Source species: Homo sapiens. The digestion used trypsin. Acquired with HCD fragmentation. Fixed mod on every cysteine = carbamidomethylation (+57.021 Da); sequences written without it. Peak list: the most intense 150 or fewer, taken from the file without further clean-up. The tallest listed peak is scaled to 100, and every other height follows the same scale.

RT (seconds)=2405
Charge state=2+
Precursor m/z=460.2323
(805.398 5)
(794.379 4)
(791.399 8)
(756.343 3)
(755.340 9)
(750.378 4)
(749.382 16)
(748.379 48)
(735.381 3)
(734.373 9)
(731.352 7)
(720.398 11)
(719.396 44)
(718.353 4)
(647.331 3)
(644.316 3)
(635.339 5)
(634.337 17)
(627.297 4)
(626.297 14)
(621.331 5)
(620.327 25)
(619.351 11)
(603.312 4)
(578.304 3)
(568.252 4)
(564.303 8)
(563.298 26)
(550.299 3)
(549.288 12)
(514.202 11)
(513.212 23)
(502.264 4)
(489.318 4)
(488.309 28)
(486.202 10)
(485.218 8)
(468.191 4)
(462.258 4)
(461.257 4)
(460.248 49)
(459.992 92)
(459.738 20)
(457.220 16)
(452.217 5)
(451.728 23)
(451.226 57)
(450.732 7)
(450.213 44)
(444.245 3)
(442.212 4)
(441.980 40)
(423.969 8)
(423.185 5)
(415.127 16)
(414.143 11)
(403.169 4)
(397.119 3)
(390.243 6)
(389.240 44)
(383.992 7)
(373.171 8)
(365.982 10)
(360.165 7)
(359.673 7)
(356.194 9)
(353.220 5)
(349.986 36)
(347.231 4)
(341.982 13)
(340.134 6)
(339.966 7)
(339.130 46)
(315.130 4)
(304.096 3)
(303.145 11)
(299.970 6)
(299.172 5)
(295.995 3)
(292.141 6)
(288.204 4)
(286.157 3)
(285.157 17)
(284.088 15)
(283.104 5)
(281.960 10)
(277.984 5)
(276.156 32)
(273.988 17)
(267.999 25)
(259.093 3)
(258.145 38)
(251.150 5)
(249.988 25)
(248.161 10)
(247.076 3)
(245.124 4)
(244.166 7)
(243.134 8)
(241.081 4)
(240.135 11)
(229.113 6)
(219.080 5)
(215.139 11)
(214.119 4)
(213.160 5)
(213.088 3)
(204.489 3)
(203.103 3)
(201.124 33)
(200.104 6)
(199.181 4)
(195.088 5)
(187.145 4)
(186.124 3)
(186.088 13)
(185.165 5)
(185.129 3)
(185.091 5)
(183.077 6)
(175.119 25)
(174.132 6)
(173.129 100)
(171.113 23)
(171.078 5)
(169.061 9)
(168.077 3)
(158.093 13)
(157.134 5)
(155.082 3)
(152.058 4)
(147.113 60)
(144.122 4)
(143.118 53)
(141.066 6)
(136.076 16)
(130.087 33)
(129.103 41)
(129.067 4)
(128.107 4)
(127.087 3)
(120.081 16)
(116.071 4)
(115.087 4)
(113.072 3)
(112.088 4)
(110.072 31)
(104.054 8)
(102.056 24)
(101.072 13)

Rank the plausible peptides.
QGDMVLEK (99%)

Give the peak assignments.
101.072 -> a1; 102.056 -> immonium E; 104.054 -> immonium M; 129.103 -> y1-H2O; 130.087 -> y1-NH3; 147.113 -> y1; 158.093 -> a2; 168.077 -> b2-H2O; 169.061 -> b2-NH3; 186.088 -> b2; 258.145 -> y2-H2O; 276.156 -> y2; 283.104 -> b3-H2O; 284.088 -> b3-NH3; 304.096 -> GDM internal; 389.240 -> y3; 390.243 -> y3 isotope; 403.169 -> GDMV internal; 414.143 -> b4-H2O; 415.127 -> b4-NH3; 451.226 -> parent-H2O^2; 451.728 -> parent-H2O^2 isotope; 488.309 -> y4; 513.212 -> b5-H2O; 514.202 -> b5-NH3; 619.351 -> y5; 626.297 -> b6-H2O; 627.297 -> b6-H2O isotope; 734.373 -> y6; 735.381 -> y6 isotope; 755.340 -> b7-H2O; 756.343 -> b7-H2O isotope; 791.399 -> y7

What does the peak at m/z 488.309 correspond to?
Identity of m/z 488.309: y4 - the last 4 residues (VLEK), charge 1+.

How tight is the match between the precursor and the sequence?
With a calculated m/z of 460.2313, the error comes to +2.2 ppm.

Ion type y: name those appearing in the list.
y1, y2, y3, y4, y5, y6 and y7.

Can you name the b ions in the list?
b2.